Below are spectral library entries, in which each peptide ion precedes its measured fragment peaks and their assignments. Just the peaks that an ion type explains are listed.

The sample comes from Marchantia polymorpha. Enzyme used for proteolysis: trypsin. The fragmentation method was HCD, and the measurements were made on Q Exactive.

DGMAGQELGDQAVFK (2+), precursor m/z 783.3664
104.053   1.000 = immonium M
304.097   0.568 = b3
294.183   0.419 = y2
764.391   0.377 = y7
877.472   0.347 = y8
1006.504   0.326 = y9
1191.589   0.306 = y11
129.103   0.304 = y1-H2O
120.081   0.260 = immonium F
147.113   0.258 = y1
101.072   0.251 = immonium Q
375.135   0.207 = b4
102.056   0.153 = immonium E
130.087   0.148 = y1-NH3
257.126   0.138 = internal AGQ
1262.648   0.116 = y12
How sure: 99%

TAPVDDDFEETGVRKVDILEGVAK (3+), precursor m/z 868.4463
811.086   1.000 = y22+++
1118.063   0.448 = y20++
145.097   0.359 = a2
129.103   0.197 = y1-H2O
173.092   0.177 = b2
120.081   0.164 = immonium F
1216.117   0.135 = y22++
312.156   0.117 = internal PVD
1060.556   0.114 = y19++
1167.593   0.112 = y21++
147.113   0.098 = y1
159.113   0.089 = y3++
945.533   0.088 = y17++
742.940   0.072 = y14++
374.241   0.068 = y4
1003.016   0.067 = y18++
270.146   0.065 = b3
218.151   0.065 = y2
427.183   0.065 = internal PVDD
542.210   0.062 = internal PVDDD
729.449   0.062 = y7
228.135   0.060 = internal GVA
871.979   0.052 = y16++
807.452   0.050 = y15++
130.087   0.049 = y1-NH3
102.055   0.048 = immonium E
201.124   0.047 = y2-NH3
200.139   0.041 = y2-H2O
1109.046   0.040 = y20-H2O++
155.082   0.039 = b2-H2O
242.150   0.039 = a3
503.286   0.034 = y5
1109.561   0.034 = y20-NH3++
1207.618   0.034 = y22-NH3++
300.158   0.027 = internal LEG
How sure: 99%

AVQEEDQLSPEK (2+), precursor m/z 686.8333
143.118   1.000 = a2
373.209   0.905 = y3
592.777   0.675 = y10-H2O++
460.242   0.662 = y4
101.072   0.559 = immonium Q
1074.497   0.464 = y9
171.114   0.448 = b2
945.454   0.353 = y8
299.173   0.269 = b3
1202.565   0.253 = y10
816.410   0.228 = y7
258.110   0.209 = internal QE
147.114   0.198 = y1
573.323   0.167 = y5
227.104   0.127 = internal PE
129.103   0.116 = y1-H2O
701.385   0.112 = y6
102.056   0.105 = immonium E
130.087   0.093 = y1-NH3
276.157   0.091 = y2
228.135   0.086 = internal VQ
601.784   0.075 = y10++
230.115   0.073 = internal QE-CO
244.096   0.069 = internal DQ
258.145   0.069 = y2-H2O
502.176   0.067 = internal QEED
1056.487   0.062 = y9-H2O
684.363   0.060 = y6-NH3
355.200   0.059 = y3-H2O
387.153   0.058 = internal QEE
199.108   0.056 = internal PE-CO
245.078   0.056 = internal ED
314.136   0.055 = internal SPE
428.216   0.055 = b4
1184.553   0.048 = y10-H2O
369.144   0.047 = internal QEE-H2O
928.423   0.044 = y8-NH3
927.436   0.043 = y8-H2O
242.151   0.041 = internal QL
217.082   0.034 = internal ED-CO
185.092   0.031 = internal SP
How sure: 99%

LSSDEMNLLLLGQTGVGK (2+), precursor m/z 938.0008
646.352   1.000 = y7
872.524   0.661 = y9
759.436   0.659 = y8
985.606   0.571 = y10
204.134   0.424 = y2
461.274   0.264 = y5
360.225   0.263 = y4
129.103   0.241 = y1-H2O
201.123   0.217 = b2
1212.738   0.187 = y12
1098.694   0.180 = y11
173.128   0.151 = a2
890.383   0.131 = b8
873.358   0.129 = b8-NH3
183.113   0.124 = b2-H2O
760.278   0.118 = b7-NH3
419.139   0.110 = internal SSDE
777.307   0.098 = b7
514.216   0.090 = b5-H2O
303.203   0.087 = y3
589.331   0.085 = y6
270.145   0.084 = b3-H2O
130.086   0.084 = y1-NH3
1116.570   0.083 = b10
284.197   0.083 = internal LLG
290.100   0.076 = internal SSD
1343.754   0.075 = y13
872.388   0.073 = b8-H2O
403.184   0.071 = b4
332.110   0.070 = internal SDE
187.108   0.068 = y2-NH3
488.218   0.066 = internal EMNL
1003.460   0.065 = b9
How sure: 99%

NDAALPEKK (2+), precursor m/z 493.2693
501.307   1.000 = y4
230.078   0.942 = b2
301.116   0.650 = b3
756.468   0.618 = y7
129.103   0.570 = y1-H2O
685.424   0.559 = y6
614.389   0.469 = y5
275.209   0.425 = y2
372.152   0.410 = b4
202.084   0.374 = a2
355.198   0.298 = internal PEK
147.113   0.213 = y1
213.052   0.206 = b2-NH3
284.090   0.158 = b3-NH3
130.087   0.148 = y1-NH3
How sure: 99%

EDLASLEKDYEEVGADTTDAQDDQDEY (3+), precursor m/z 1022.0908
136.076   1.000 = immonium Y
182.082   0.933 = y1
245.077   0.888 = b2
102.056   0.724 = a1
293.114   0.716 = y2-H2O
244.093   0.415 = internal QD
217.082   0.404 = a2
358.162   0.346 = b3
259.093   0.331 = internal EE
359.121   0.286 = internal QDD
712.321   0.269 = b12++ isotope
711.820   0.261 = b12++
1422.627   0.242 = b12
227.067   0.241 = b2-H2O
101.072   0.235 = immonium Q
340.152   0.220 = b3-H2O
1293.571   0.220 = b11
241.083   0.216 = internal EE-H2O
429.197   0.193 = b4
345.142   0.182 = internal GADT
201.125   0.168 = internal SL
611.303   0.165 = b6-H2O
1164.523   0.160 = b10
411.188   0.159 = b4-H2O
647.296   0.148 = b11++
498.220   0.147 = b5-H2O
474.146   0.146 = internal DDQD
185.130   0.145 = internal LA
343.162   0.143 = internal VGAD
229.119   0.137 = internal DL
408.141   0.126 = y3-H2O
129.066   0.121 = internal GA
516.230   0.117 = b5
231.098   0.115 = internal EE-CO
426.151   0.112 = y3
157.134   0.112 = internal LA-CO
185.093   0.109 = internal TT-H2O
1001.493   0.100 = b9
1521.679   0.100 = b13
231.062   0.097 = internal DD
702.812   0.095 = b12-H2O++
401.205   0.091 = a4
912.314   0.090 = y7
315.129   0.089 = internal DAQ
288.121   0.081 = internal ADT
1068.474   0.080 = b20-NH3++
1543.549   0.079 = y14
758.354   0.079 = b7
373.134   0.078 = internal QDE
203.104   0.078 = internal TT
228.136   0.077 = internal VGA
330.167   0.073 = a3
How sure: 99%